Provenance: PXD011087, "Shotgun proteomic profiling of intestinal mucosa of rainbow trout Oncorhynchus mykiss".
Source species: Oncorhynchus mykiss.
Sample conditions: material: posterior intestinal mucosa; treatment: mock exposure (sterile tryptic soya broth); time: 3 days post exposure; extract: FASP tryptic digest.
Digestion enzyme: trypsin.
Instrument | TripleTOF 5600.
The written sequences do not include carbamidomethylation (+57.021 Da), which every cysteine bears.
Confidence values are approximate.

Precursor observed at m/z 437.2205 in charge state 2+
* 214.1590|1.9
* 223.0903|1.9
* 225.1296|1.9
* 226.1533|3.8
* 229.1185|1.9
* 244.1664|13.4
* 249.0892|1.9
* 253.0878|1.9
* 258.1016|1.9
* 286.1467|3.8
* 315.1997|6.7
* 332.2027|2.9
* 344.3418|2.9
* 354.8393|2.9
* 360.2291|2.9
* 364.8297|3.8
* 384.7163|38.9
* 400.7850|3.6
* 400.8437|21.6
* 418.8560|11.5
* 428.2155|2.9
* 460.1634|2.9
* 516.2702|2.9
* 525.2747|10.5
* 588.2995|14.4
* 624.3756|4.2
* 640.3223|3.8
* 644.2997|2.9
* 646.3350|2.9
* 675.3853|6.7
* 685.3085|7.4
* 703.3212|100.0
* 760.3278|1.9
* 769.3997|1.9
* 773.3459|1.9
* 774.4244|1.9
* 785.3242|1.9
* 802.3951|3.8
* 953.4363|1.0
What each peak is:
244.1664: y2 +PK
315.1997: y3 +A
588.2995: y6 +SGE
703.3212: y7 +D
802.3951: y8 +V
226.1533: y2-18
685.3085: y7-18
428.2155: precursor-18^2
Proposed peptides:
#1 AVDSGEAPK (confidence 0.99)
Mods: none | Calculated mass: 872.4240 Da | Mass error: +2.8 ppm | Explained intensity: 49% | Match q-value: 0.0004 | Order not shown by the fragments: S4-E6, P8-K9